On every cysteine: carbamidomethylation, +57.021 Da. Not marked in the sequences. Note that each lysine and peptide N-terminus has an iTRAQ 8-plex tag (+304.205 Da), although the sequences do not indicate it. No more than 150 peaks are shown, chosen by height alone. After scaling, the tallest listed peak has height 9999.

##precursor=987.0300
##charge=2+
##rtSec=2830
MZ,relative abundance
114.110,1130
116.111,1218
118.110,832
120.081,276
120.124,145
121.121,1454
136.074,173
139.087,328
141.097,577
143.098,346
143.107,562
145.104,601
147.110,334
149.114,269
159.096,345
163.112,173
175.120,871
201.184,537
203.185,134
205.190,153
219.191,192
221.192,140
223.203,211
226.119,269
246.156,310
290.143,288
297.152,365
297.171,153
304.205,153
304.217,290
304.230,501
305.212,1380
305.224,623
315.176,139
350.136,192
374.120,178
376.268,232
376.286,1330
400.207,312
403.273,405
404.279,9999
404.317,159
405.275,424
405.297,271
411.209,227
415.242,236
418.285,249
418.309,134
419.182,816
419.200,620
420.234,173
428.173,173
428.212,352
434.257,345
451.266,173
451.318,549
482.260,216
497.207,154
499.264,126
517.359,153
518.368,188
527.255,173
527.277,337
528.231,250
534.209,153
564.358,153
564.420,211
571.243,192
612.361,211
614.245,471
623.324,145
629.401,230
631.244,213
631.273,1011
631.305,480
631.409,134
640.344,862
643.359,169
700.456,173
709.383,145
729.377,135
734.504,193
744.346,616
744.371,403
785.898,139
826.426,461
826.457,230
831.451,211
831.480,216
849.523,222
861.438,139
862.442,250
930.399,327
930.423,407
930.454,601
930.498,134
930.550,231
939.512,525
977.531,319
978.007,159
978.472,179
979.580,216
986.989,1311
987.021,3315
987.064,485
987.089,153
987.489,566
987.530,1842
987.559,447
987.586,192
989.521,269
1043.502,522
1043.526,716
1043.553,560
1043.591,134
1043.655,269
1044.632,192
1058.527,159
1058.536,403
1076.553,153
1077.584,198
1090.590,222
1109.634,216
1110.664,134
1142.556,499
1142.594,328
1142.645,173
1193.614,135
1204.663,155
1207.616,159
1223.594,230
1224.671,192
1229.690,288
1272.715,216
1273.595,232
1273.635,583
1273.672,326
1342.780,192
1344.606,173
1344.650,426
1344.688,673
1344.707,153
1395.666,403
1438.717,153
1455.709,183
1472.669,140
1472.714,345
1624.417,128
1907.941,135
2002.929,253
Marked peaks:
114.110,reporter
116.111,reporter
118.110,reporter
121.121,reporter
175.120,y1
226.119,int. PQ
290.143,y2
297.152,int. PQA
305.212,intact tag
376.286,a1
404.279,b1
419.182,y3
534.209,y4
612.361,b3-NH3
614.245,y5-NH3
629.401,b3
631.273,y5
640.344,int. PQAMVL
744.346,y6
831.480,b5
930.423,y7
930.550,b6
978.007,precursor-H2O²⁺
987.021,precursor²⁺
1043.526,y8
1142.594,y9
1229.690,b8
1273.635,y10
1342.780,b9
1344.650,y11
1455.709,y12-NH3
1472.714,y12
Shortlist:
- VPQAMVLWLPDEDR | near certain, 99%
Mods: only the fixed ones | Precursor mass error: +3.0 ppm | Explained intensity: 47% | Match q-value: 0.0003 | Order not fixed by the main ion series: none

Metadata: The sample originates from Felis catus. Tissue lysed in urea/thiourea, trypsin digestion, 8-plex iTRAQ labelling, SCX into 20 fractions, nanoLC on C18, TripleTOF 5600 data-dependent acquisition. Sample conditions: time: 7 days post-infection. Proteins were subjected to digestion with trypsin. Spectrometer: TripleTOF 5600.